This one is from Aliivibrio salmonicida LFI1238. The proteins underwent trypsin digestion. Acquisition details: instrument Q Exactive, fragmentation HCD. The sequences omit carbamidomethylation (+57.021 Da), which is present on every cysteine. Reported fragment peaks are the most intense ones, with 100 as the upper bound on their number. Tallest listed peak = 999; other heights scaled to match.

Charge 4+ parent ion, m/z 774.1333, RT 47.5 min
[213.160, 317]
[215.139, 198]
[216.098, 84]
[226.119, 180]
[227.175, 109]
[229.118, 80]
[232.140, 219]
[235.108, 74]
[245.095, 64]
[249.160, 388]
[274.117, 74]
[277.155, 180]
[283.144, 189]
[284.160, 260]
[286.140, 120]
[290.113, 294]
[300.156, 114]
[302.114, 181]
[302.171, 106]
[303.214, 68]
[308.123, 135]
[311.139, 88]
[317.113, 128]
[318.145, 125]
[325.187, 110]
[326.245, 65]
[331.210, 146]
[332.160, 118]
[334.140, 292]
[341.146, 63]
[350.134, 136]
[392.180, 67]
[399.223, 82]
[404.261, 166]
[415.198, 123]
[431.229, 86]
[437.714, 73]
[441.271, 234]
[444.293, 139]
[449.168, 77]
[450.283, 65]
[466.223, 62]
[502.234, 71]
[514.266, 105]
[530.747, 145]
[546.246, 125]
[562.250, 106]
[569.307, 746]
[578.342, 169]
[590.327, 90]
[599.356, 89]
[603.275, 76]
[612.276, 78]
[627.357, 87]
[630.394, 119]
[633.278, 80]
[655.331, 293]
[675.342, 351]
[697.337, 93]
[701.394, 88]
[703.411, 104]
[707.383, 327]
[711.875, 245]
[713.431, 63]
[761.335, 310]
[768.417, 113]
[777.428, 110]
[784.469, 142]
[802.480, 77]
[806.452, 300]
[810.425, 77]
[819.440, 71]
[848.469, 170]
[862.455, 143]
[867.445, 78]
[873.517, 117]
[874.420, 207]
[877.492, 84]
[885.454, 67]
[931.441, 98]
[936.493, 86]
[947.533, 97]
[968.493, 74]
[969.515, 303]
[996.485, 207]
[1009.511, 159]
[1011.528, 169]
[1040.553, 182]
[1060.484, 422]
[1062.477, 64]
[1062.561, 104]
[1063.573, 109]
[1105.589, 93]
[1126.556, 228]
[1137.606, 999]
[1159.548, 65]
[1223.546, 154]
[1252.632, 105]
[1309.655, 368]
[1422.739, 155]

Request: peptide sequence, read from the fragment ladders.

The neutral mass is 3092.504 Da for the 4+ precursor at m/z 774.1333.

y ladder, read from the C-terminal end, beginning with water plus a proton (19.018):
y2 303.214: +284.196 = possibly K + R
y3 450.283: +147.069 = F
y4 578.342: +128.059 = Q
y5 707.383: +129.041 = E
y6 806.452: +99.069 = V
y7 969.515: +163.063 = Y
y8 1040.553: +71.038 = A
y9 1137.606: +97.053 = P
y10 1252.632: +115.026 = D
y11 1309.655: +57.023 = G
y12 1422.739: +113.084 = L/I
Going from the last y ion to the whole peptide (MH+): 1670.77 = residues not identified by this step

The b-ion series, read from the N-terminus, with a start of 1.007 (one proton):
b ion 546.246: +545.239 = residues not identified by this step
b ion 633.278: +87.032 = S
b ion 761.335: +128.057 = Q
b ion 874.420: +113.085 = L/I
b ion 931.441: +57.021 = G
b ion 1060.484: +129.043 = E
b ion 1223.546: +163.062 = Y

b 1223.546 plus y 1422.739 differs from the neutral mass plus two protons by 448.23 = residues not identified by this step

What the steps support is [gap 545.239]SQLGEY[gap 448.23]LGDPAYVEQF[gap 284.196]; they leave the rest open. L = Leu or Ile.

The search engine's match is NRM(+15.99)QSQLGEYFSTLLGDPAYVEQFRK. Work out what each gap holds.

NRM(+15.99)Q weighs 545.238, for the gap of 545.239.
FSTL weighs 448.232, for the gap of 448.23.
RK weighs 284.196, for the gap of 284.196.
Its calculated mass is 3092.503 Da, and the precursor gives 3092.504.

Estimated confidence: 0.99
Ion assignments:
  215.139 int(TL)
  216.098 int(QS)
  227.175 int(LL)
  229.118 int(VE)
  235.108 int(FS)
  283.144 int(YF-CO)
  284.160 int(STL-H2O)
  286.140 int(LGD)
  300.156 int(LGE)
  302.171 int(STL)
  303.214 y2
  311.139 int(YF)
  332.160 int(PAY)
  341.146 int(GDPA)
  350.134 int(GEY)
  392.180 int(YVE)
  399.223 int(LLGD)
  431.229 int(PAYV)
  437.714 b7^2
  450.283 y3
  466.223 b8^2
  530.747 b9^2
  546.246 b4
  569.307 y9^2
  578.342 y4
  603.275 b10-H2O^2
  612.276 b10^2
  633.278 b5
  655.331 y11^2
  697.337 b6-CH4SO
  707.383 y5
  711.875 y12^2
  761.335 b6
  768.417 y13^2
  806.452 y6
  810.425 y14-NH3^2
  862.455 y15^2
  867.445 b8-CH4SO
  874.420 b7
  931.441 b8
  969.515 y7
  996.485 b9-CH4SO
  1040.553 y8
  1060.484 b9
  1137.606 y9
  1159.548 b10-CH4SO
  1223.546 b10
  1252.632 y10
  1309.655 y11
  1422.739 y12